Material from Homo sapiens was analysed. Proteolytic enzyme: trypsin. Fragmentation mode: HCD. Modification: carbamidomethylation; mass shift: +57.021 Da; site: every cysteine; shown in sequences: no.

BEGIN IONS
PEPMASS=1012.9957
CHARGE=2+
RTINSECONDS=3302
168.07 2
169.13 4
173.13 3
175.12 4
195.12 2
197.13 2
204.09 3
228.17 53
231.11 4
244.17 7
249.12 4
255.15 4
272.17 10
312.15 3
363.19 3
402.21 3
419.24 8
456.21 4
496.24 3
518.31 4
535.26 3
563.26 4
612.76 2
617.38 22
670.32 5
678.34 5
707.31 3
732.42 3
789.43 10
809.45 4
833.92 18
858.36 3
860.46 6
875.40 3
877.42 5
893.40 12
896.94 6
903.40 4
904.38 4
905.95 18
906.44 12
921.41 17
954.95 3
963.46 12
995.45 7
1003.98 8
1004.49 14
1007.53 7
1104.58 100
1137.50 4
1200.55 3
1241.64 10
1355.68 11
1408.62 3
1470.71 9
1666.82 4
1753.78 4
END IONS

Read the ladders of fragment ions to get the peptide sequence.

Precursor m/z 1012.9957 at 2+ works out to 2023.977 Da neutral mass.

The y series is read from the C-terminus and starts from water plus a proton (19.018):
y1 175.12: +156.10 = R
y2 272.17: +97.05 = P
y3 419.24: +147.07 = F
y4 518.31: +99.07 = V
y5 617.38: +99.07 = V
y7 789.43: +172.05 = possibly D + G
y8 860.46: +71.03 = A
y9 1007.53: +147.07 = F
y10 1104.58: +97.05 = P
y11 1241.64: +137.06 = H
y12 1355.68: +114.04 = N
y13 1470.71: +115.03 = D
y15 1666.82: +196.11 = possibly P + V
End of the y ladder to MH+: 358.16 = an open gap

Beginning at a proton (1.007), read the b ions from the N-terminus:
b? 456.21: +455.20 = an open gap
b? 670.32: +214.11 = possibly D + V
b? 921.41: +251.09 = possibly H + N
b? 1408.62: +487.21 = an open gap

b 456.21 plus y 1666.82 differs from the neutral mass plus two protons by 97.04 = P
b 456.21 plus y 1470.71 differs from the neutral mass plus two protons by 99.07 = V

Putting the steps together: <gap 358.16>PVDNHPFA<gap 172.05>VVFPR. This is not a full sequence.

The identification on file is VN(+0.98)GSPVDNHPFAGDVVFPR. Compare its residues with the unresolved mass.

358.16 Da is VN(+0.98)GS, whose residues add up to 358.149.
172.05 Da is GD, whose residues add up to 172.048.
Peptide mass: 2023.975 Da (calculated).

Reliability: good, 95%
Interpreted peaks: y1 175.12, y2 272.17, y3 419.24, y4 518.31, y5 617.38, y7 789.43, y8 860.46, y9 1007.53, y10 1104.58, y11 1241.64, y12 1355.68, y12++ 678.34, y13 1470.71, y15 1666.82, y15++ 833.92, y17++ 905.95, y18++ 963.46, b5 456.21, b7 670.32, b9 921.41, b14 1408.62, b17 1753.78, b17++ 877.42, y2-NH3 255.15, y3-NH3 402.21, y17-H2O++ 896.94, y18-NH3++ 954.95, b9-H2O 903.40, b9-NH3 904.38, p-H2O++ 1003.98, p-NH3++ 1004.49, int(PV-CO) 169.13, int(PV) 197.13, int(PVD) 312.15, int(PVDNH) 563.26